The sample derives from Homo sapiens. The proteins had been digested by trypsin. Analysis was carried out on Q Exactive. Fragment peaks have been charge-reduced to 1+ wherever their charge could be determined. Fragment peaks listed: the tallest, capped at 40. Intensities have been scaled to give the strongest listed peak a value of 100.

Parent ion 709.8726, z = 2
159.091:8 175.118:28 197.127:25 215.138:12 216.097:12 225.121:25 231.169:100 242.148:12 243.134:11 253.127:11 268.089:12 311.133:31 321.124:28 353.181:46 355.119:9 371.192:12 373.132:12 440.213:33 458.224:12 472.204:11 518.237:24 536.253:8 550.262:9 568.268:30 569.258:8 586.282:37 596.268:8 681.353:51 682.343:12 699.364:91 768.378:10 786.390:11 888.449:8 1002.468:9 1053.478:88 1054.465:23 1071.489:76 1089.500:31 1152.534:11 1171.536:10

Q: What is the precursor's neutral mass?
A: It comes to 1417.731 Da, via (m/z − 1.00728) × 2.

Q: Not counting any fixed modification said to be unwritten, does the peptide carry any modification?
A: No reportable modification.

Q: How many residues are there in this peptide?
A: Peptide length = 13 residues.

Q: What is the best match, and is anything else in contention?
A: ELQSQISDTSVVL, probability 99%

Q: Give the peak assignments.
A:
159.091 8 none
175.118 28 none
197.127 25 none
215.138 12 a_2
216.097 12 int. QS
225.121 25 b_2-H2O
231.169 100 y_2
242.148 12 int. LQ
243.134 11 b_2
253.127 11 none
268.089 12 none
311.133 31 none
321.124 28 none
353.181 46 b_3-H2O
355.119 9 none
371.192 12 b_3
373.132 12 none
440.213 33 b_4-H2O
458.224 12 b_4
472.204 11 none
518.237 24 none
536.253 8 none
550.262 9 none
568.268 30 b_5-H2O
569.258 8 b_5-NH3
586.282 37 b_5
596.268 8 none
681.353 51 b_6-H2O
682.343 12 b_6-NH3
699.364 91 b_6
768.378 10 b_7-H2O
786.390 11 b_7
888.449 8 none
1002.468 9 b_9
1053.478 88 none
1054.465 23 none
1071.489 76 b_10-H2O
1089.500 31 b_10
1152.534 11 none
1171.536 10 b_11-NH3

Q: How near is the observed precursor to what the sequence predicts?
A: Calc. m/z 709.8723, error +0.4 ppm.

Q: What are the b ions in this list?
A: b2, b3, b4, b5, b6, b7, b9 and b10.

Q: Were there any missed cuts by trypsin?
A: No missed sites.

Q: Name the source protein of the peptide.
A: Keratin, type II cytoskeletal 7 (KRT7, P08729), residues 235 to 247 (shared; other genes: 1).